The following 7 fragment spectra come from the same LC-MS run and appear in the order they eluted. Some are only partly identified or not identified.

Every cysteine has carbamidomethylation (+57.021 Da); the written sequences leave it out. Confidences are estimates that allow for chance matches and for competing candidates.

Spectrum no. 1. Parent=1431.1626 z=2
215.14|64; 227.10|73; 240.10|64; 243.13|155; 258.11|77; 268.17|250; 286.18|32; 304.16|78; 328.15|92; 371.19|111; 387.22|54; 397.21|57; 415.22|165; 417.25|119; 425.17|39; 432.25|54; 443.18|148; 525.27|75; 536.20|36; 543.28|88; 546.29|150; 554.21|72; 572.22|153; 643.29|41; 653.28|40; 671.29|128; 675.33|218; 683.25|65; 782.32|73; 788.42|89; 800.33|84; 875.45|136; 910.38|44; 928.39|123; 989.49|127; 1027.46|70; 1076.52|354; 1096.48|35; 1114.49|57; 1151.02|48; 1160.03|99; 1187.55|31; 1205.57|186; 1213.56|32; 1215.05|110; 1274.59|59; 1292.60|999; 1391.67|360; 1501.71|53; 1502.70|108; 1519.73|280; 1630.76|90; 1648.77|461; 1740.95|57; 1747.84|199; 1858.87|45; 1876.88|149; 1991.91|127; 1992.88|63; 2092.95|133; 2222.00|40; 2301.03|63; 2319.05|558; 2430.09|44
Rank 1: ATLEQPETDEVEQVSESNSIEELER (very strong)
Assigned peaks:
215.14|64 "internal TL"; 227.10|73 "internal PE"; 240.10|64 "internal EQ-18"; 243.13|155 "internal LE"; 258.11|77 "internal EQ"; 268.17|250 "b3-18"; 286.18|32 "b3"; 304.16|78 "y2"; 328.15|92 "internal PET"; 371.19|111 "internal LEQ"; 387.22|54 "a4"; 397.21|57 "b4-18"; 415.22|165 "b4"; 417.25|119 "y3"; 425.17|39 "?"; 432.25|54 "?"; 443.18|148 "internal PETD"; 525.27|75 "b5-18"; 536.20|36 "?"; 543.28|88 "b5"; 546.29|150 "y4"; 554.21|72 "?"; 572.22|153 "internal PETDE"; 643.29|41 "?"; 653.28|40 "?"; 671.29|128 "internal PETDEV"; 675.33|218 "y5"; 683.25|65 "?"; 782.32|73 "?"; 788.42|89 "y6"; 800.33|84 "?"; 875.45|136 "y7"; 910.38|44 "?"; 928.39|123 "?"; 989.49|127 "y8"; 1027.46|70 "?"; 1076.52|354 "y9"; 1096.48|35 "b10-18"; 1114.49|57 "b10"; 1151.02|48 "y20-18^2"; 1160.03|99 "y20^2"; 1187.55|31 "y10-18"; 1205.57|186 "y10"; 1213.56|32 "b11"; 1215.05|110 "y21-18^2"; 1274.59|59 "y11-18"; 1292.60|999 "y11"; 1391.67|360 "y12"; 1501.71|53 "y13-18"; 1502.70|108 "y13-17"; 1519.73|280 "y13"; 1630.76|90 "y14-18"; 1648.77|461 "y14"; 1740.95|57 "?"; 1747.84|199 "y15"; 1858.87|45 "y16-18"; 1876.88|149 "y16"; 1991.91|127 "y17"; 1992.88|63 "?"; 2092.95|133 "y18"; 2222.00|40 "y19"; 2301.03|63 "y20-18"; 2319.05|558 "y20"; 2430.09|44 "y21-17"

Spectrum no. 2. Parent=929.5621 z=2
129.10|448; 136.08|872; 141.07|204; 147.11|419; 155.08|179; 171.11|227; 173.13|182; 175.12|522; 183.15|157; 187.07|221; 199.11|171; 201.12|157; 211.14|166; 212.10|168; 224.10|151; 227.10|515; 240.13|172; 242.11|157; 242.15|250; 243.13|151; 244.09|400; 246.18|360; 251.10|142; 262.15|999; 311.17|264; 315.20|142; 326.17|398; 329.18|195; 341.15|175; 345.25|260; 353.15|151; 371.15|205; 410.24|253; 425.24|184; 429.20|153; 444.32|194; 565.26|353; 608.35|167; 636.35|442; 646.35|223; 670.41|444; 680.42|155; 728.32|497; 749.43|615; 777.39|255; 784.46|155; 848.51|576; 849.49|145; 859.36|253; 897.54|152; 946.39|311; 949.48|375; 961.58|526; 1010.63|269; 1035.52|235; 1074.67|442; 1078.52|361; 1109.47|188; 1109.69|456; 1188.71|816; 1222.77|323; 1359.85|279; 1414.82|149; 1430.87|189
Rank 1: AVASVAHLVILNPEVVVK (very strong)
Assigned peaks:
129.10|448 "y1-18"; 136.08|872 "?"; 141.07|204 "?"; 147.11|419 "y1"; 155.08|179 "?"; 171.11|227 "b2"; 173.13|182 "?"; 175.12|522 "?"; 183.15|157 "?"; 187.07|221 "?"; 199.11|171 "internal PE-28"; 201.12|157 "?"; 211.14|166 "?"; 212.10|168 "internal NP"; 224.10|151 "?"; 227.10|515 "internal PE"; 240.13|172 "?"; 242.11|157 "?"; 242.15|250 "b3"; 243.13|151 "?"; 244.09|400 "?"; 246.18|360 "y2"; 251.10|142 "?"; 262.15|999 "?"; 311.17|264 "b4-18"; 315.20|142 "?"; 326.17|398 "internal PEV"; 329.18|195 "b4"; 341.15|175 "internal NPE"; 345.25|260 "y3"; 353.15|151 "?"; 371.15|205 "?"; 410.24|253 "b5-18"; 425.24|184 "internal PEVV"; 429.20|153 "?"; 444.32|194 "y4"; 565.26|353 "?"; 608.35|167 "a7"; 636.35|442 "b7"; 646.35|223 "?"; 670.41|444 "y6"; 680.42|155 "y12^2"; 728.32|497 "?"; 749.43|615 "b8"; 777.39|255 "?"; 784.46|155 "y7"; 848.51|576 "b9"; 849.49|145 "?"; 859.36|253 "?"; 897.54|152 "y8"; 946.39|311 "?"; 949.48|375 "?"; 961.58|526 "b10"; 1010.63|269 "y9"; 1035.52|235 "?"; 1074.67|442 "b11"; 1078.52|361 "?"; 1109.47|188 "?"; 1109.69|456 "y10"; 1188.71|816 "b12"; 1222.77|323 "y11"; 1359.85|279 "y12"; 1414.82|149 "b14"; 1430.87|189 "y13"
Apparently also in the isolation window: VTDYAEEKEIQSSNLETAMSVIGDR [z=3] - y1 = 175.12, b2 = 201.12, y6 = 646.35, y7 = 777.39, y9 = 949.48, y10 = 1078.52

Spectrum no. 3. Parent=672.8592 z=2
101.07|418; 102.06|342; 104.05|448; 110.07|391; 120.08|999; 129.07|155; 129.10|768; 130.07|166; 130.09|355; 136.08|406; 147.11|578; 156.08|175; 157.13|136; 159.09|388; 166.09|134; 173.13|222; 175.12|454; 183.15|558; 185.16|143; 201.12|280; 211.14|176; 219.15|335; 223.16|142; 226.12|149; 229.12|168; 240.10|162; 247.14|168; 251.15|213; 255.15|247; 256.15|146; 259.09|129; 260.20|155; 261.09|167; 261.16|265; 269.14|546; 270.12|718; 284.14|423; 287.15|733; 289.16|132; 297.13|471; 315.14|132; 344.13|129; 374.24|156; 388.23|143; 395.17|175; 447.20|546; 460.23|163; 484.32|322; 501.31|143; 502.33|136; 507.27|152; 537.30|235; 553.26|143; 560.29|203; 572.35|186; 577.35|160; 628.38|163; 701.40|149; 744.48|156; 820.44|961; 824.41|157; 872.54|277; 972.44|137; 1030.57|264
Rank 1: QWPIPWYLNK (strong)
Assigned peaks:
101.07|418 "a1"; 102.06|342 "?"; 104.05|448 "?"; 110.07|391 "?"; 120.08|999 "?"; 129.07|155 "?"; 129.10|768 "y1-18"; 130.07|166 "?"; 130.09|355 "y1-17"; 136.08|406 "Imm-Y"; 147.11|578 "y1"; 156.08|175 "?"; 157.13|136 "?"; 159.09|388 "Imm-W"; 166.09|134 "?"; 173.13|222 "?"; 175.12|454 "?"; 183.15|558 "?"; 185.16|143 "?"; 201.12|280 "?"; 211.14|176 "?"; 219.15|335 "?"; 223.16|142 "?"; 226.12|149 "?"; 229.12|168 "?"; 240.10|162 "?"; 247.14|168 "?"; 251.15|213 "?"; 255.15|247 "?"; 256.15|146 "?"; 259.09|129 "?"; 260.20|155 "?"; 261.09|167 "?"; 261.16|265 "y2"; 269.14|546 "?"; 270.12|718 "?"; 284.14|423 "?"; 287.15|733 "a2"; 289.16|132 "?"; 297.13|471 "b2-18"; 315.14|132 "b2"; 344.13|129 "?"; 374.24|156 "y3"; 388.23|143 "?"; 395.17|175 "b3-17"; 447.20|546 "internal PWY"; 460.23|163 "?"; 484.32|322 "?"; 501.31|143 "?"; 502.33|136 "?"; 507.27|152 "b4-18"; 537.30|235 "y4"; 553.26|143 "?"; 560.29|203 "internal IPWY"; 572.35|186 "?"; 577.35|160 "?"; 628.38|163 "?"; 701.40|149 "?"; 744.48|156 "?"; 820.44|961 "y6"; 824.41|157 "?"; 872.54|277 "?"; 972.44|137 "?"; 1030.57|264 "y8"

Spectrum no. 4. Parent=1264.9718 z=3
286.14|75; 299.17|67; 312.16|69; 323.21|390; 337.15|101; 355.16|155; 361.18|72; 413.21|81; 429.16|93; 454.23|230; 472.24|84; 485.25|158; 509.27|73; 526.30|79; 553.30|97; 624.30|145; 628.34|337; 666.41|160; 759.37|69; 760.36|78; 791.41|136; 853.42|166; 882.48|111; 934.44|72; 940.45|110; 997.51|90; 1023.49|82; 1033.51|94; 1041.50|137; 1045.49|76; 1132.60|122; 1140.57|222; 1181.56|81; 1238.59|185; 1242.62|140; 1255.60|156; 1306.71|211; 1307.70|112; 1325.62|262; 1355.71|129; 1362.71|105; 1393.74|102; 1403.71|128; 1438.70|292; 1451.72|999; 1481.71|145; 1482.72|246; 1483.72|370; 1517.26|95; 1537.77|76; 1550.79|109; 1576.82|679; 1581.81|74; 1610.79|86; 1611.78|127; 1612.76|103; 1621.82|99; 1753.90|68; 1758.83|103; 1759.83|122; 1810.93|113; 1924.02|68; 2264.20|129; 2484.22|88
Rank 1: GIQNIDPESDPYVTPGSVLGGTTTSPIVDTDHQLLR (strong)
Assigned peaks:
286.14|75 "?"; 299.17|67 "b3"; 312.16|69 "?"; 323.21|390 "?"; 337.15|101 "?"; 355.16|155 "?"; 361.18|72 "?"; 413.21|81 "b4"; 429.16|93 "?"; 454.23|230 "?"; 472.24|84 "?"; 485.25|158 "?"; 509.27|73 "b5-17"; 526.30|79 "b5"; 553.30|97 "?"; 624.30|145 "b6-17"; 628.34|337 "?"; 666.41|160 "y5"; 759.37|69 "?"; 760.36|78 "?"; 791.41|136 "?"; 853.42|166 "?"; 882.48|111 "y7"; 934.44|72 "?"; 940.45|110 "?"; 997.51|90 "y8"; 1023.49|82 "?"; 1033.51|94 "?"; 1041.50|137 "?"; 1045.49|76 "?"; 1132.60|122 "y22^2"; 1140.57|222 "?"; 1181.56|81 "?"; 1238.59|185 "?"; 1242.62|140 "?"; 1255.60|156 "?"; 1306.71|211 "y11"; 1307.70|112 "?"; 1325.62|262 "?"; 1355.71|129 "?"; 1362.71|105 "y26^2"; 1393.74|102 "y12"; 1403.71|128 "?"; 1438.70|292 "?"; 1451.72|999 "?"; 1481.71|145 "?"; 1482.72|246 "?"; 1483.72|370 "?"; 1517.26|95 "?"; 1537.77|76 "?"; 1550.79|109 "?"; 1576.82|679 "?"; 1581.81|74 "?"; 1610.79|86 "?"; 1611.78|127 "?"; 1612.76|103 "?"; 1621.82|99 "?"; 1753.90|68 "y16"; 1758.83|103 "?"; 1759.83|122 "?"; 1810.93|113 "y17"; 1924.02|68 "y18"; 2264.20|129 "y22"; 2484.22|88 "?"

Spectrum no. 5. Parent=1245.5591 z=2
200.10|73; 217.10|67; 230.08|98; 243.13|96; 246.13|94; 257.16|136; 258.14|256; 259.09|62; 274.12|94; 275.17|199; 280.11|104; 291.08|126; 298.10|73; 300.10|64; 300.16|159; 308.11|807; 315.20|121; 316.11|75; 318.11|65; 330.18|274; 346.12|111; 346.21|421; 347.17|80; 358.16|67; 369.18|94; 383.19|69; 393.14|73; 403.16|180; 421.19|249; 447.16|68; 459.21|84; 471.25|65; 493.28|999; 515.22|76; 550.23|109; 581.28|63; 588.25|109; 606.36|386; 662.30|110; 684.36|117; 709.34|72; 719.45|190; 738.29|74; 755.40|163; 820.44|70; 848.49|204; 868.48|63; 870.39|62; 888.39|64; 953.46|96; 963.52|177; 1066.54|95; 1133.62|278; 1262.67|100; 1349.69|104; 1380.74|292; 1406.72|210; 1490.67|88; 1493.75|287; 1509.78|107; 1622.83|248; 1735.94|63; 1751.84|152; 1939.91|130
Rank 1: FCLEGMEESGSEGLDELIFAQK via the M+1 peak (strong)
Assigned peaks:
200.10|73 "internal AQ"; 217.10|67 "?"; 230.08|98 "?"; 243.13|96 "internal LE"; 246.13|94 "internal CL-28"; 257.16|136 "y2-18"; 258.14|256 "y2-17"; 259.09|62 "internal EE"; 274.12|94 "internal CL"; 275.17|199 "y2"; 280.11|104 "a2"; 291.08|126 "?"; 298.10|73 "?"; 300.10|64 "internal EGM-18"; 300.16|159 "internal LEG"; 308.11|807 "b2"; 315.20|121 "?"; 316.11|75 "?"; 318.11|65 "internal EGM"; 330.18|274 "?"; 346.12|111 "internal EES"; 346.21|421 "y3"; 347.17|80 "internal FAQ"; 358.16|67 "internal LDE"; 369.18|94 "?"; 383.19|69 "?"; 393.14|73 "?"; 403.16|180 "internal CLE"; 421.19|249 "b3"; 447.16|68 "internal EGME"; 459.21|84 "?"; 471.25|65 "internal LDEL"; 493.28|999 "y4"; 515.22|76 "?"; 550.23|109 "b4"; 581.28|63 "?"; 588.25|109 "?"; 606.36|386 "y5"; 662.30|110 "?"; 684.36|117 "?"; 709.34|72 "?"; 719.45|190 "y6"; 738.29|74 "b6"; 755.40|163 "?"; 820.44|70 "?"; 848.49|204 "y7"; 868.48|63 "?"; 870.39|62 "?"; 888.39|64 "?"; 953.46|96 "?"; 963.52|177 "y8"; 1066.54|95 "?"; 1133.62|278 "y10"; 1262.67|100 "y11"; 1349.69|104 "y12"; 1380.74|292 "?"; 1406.72|210 "y13"; 1490.67|88 "?"; 1493.75|287 "y14"; 1509.78|107 "?"; 1622.83|248 "?"; 1735.94|63 "?"; 1751.84|152 "y16"; 1939.91|130 "y18"

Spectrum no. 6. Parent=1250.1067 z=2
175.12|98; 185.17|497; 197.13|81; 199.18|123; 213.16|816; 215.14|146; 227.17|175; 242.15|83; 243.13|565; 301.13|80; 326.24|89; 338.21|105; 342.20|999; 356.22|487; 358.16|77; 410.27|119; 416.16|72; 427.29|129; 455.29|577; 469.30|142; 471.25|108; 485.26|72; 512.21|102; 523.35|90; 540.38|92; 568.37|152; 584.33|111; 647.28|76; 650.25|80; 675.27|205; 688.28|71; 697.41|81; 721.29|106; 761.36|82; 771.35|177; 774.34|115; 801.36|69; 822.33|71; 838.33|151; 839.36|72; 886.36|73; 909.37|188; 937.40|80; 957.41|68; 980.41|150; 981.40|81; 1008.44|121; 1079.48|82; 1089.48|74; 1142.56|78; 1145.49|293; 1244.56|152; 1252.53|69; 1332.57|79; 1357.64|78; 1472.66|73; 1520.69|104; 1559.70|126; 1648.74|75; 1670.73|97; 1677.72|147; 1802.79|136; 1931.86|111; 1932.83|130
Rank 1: VLELLEDQSDIVSTADHYYAAF (very strong)
Assigned peaks:
175.12|98 "?"; 185.17|497 "a2"; 197.13|81 "?"; 199.18|123 "internal LL-28"; 213.16|816 "b2"; 215.14|146 "internal LE-28"; 227.17|175 "internal LL"; 242.15|83 "?"; 243.13|565 "internal LE"; 301.13|80 "internal HY"; 326.24|89 "?"; 338.21|105 "internal LEL-18"; 342.20|999 "b3"; 356.22|487 "internal LEL"; 358.16|77 "internal LED"; 410.27|119 "?"; 416.16|72 "internal DHY"; 427.29|129 "a4"; 455.29|577 "b4"; 469.30|142 "internal LELL"; 471.25|108 "internal LLED"; 485.26|72 "internal ELLE"; 512.21|102 "?"; 523.35|90 "?"; 540.38|92 "a5"; 568.37|152 "b5"; 584.33|111 "?"; 647.28|76 "?"; 650.25|80 "?"; 675.27|205 "?"; 688.28|71 "?"; 697.41|81 "b6"; 721.29|106 "?"; 761.36|82 "?"; 771.35|177 "y6"; 774.34|115 "?"; 801.36|69 "?"; 822.33|71 "?"; 838.33|151 "?"; 839.36|72 "?"; 886.36|73 "?"; 909.37|188 "?"; 937.40|80 "?"; 957.41|68 "y8"; 980.41|150 "?"; 981.40|81 "?"; 1008.44|121 "?"; 1079.48|82 "?"; 1089.48|74 "?"; 1142.56|78 "b10"; 1145.49|293 "y10"; 1244.56|152 "y11"; 1252.53|69 "?"; 1332.57|79 "?"; 1357.64|78 "y12"; 1472.66|73 "y13"; 1520.69|104 "?"; 1559.70|126 "y14"; 1648.74|75 "?"; 1670.73|97 "y15-17"; 1677.72|147 "?"; 1802.79|136 "y16"; 1931.86|111 "?"; 1932.83|130 "?"

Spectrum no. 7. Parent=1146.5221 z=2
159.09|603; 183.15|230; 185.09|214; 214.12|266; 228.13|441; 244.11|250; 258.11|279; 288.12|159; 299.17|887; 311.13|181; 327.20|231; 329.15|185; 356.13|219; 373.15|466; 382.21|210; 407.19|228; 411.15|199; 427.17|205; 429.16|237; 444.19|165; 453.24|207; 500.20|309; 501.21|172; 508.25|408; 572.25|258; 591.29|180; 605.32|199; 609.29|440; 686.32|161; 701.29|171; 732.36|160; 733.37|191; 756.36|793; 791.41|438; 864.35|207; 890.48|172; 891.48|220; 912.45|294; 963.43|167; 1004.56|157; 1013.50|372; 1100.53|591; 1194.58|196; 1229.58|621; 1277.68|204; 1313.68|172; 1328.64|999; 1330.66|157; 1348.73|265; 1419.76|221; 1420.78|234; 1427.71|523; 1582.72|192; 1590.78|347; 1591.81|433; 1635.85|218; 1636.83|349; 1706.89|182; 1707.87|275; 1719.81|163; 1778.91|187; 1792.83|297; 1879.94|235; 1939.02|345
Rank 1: DPSEAPITFDADSFLNYFDK (weak)
Assigned peaks:
159.09|603 "?"; 183.15|230 "?"; 185.09|214 "a2"; 214.12|266 "?"; 228.13|441 "?"; 244.11|250 "?"; 258.11|279 "?"; 288.12|159 "?"; 299.17|887 "?"; 311.13|181 "?"; 327.20|231 "?"; 329.15|185 "?"; 356.13|219 "?"; 373.15|466 "?"; 382.21|210 "?"; 407.19|228 "?"; 411.15|199 "b4-18"; 427.17|205 "?"; 429.16|237 "b4"; 444.19|165 "?"; 453.24|207 "?"; 500.20|309 "b5"; 501.21|172 "?"; 508.25|408 "?"; 572.25|258 "?"; 591.29|180 "?"; 605.32|199 "?"; 609.29|440 "?"; 686.32|161 "y5"; 701.29|171 "?"; 732.36|160 "?"; 733.37|191 "?"; 756.36|793 "?"; 791.41|438 "?"; 864.35|207 "?"; 890.48|172 "?"; 891.48|220 "?"; 912.45|294 "?"; 963.43|167 "?"; 1004.56|157 "?"; 1013.50|372 "?"; 1100.53|591 "?"; 1194.58|196 "?"; 1229.58|621 "?"; 1277.68|204 "?"; 1313.68|172 "?"; 1328.64|999 "?"; 1330.66|157 "?"; 1348.73|265 "?"; 1419.76|221 "?"; 1420.78|234 "?"; 1427.71|523 "?"; 1582.72|192 "y13"; 1590.78|347 "?"; 1591.81|433 "?"; 1635.85|218 "?"; 1636.83|349 "?"; 1706.89|182 "?"; 1707.87|275 "?"; 1719.81|163 "?"; 1778.91|187 "?"; 1792.83|297 "y15"; 1879.94|235 "?"; 1939.02|345 "?"
Apparently also in the isolation window: INALTAASEAACLIVSVDETIK [z=2] - b2 = 228.13, b3 = 299.17, y5 = 605.32, y7 = 791.41, y8 = 890.48

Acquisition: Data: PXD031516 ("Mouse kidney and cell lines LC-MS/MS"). The biological material was derived from Mus musculus. Experimental condition: genotype: wild type. Digestion protease: trypsin. Which fragmentation method? HCD.